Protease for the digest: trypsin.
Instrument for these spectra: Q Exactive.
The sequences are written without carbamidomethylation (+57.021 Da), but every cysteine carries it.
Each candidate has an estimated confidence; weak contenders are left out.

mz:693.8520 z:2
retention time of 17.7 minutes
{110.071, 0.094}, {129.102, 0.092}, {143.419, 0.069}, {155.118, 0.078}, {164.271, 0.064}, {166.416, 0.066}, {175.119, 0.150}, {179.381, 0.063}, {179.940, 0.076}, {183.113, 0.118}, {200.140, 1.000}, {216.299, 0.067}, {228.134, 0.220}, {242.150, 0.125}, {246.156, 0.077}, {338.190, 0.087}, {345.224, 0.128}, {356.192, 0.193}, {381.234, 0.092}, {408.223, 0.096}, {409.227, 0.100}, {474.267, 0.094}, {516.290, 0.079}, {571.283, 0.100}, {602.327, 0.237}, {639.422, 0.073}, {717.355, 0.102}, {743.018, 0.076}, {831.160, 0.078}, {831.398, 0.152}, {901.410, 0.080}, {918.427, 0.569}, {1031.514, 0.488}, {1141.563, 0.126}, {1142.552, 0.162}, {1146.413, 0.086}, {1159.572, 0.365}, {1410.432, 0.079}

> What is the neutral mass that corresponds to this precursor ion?
A neutral mass of 1385.689 Da follows from (m/z − 1.00728) × 2.

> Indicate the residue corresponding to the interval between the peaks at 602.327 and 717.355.
The step is 115.028; aspartate (D) has residue mass 115.027 and matches it.

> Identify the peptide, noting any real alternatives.
NIQLSNDQEVAR
Certainty: 99%

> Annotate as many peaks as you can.
mz,ion
175.12,y1+
200.14,a2+
228.13,b2+
242.15,IQ internal
246.16,y2+
345.22,y3+
356.19,b3+
474.27,y4+
571.28,y10-H2O++
602.33,y5+
717.36,y6+
831.40,y7+
901.41,y8-NH3+
918.43,y8+
1031.51,y9+
1142.55,y10-NH3+
1159.57,y10+

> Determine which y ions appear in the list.
y1, y2, y3, y4, y5, y6, y7, y8, y9 and y10.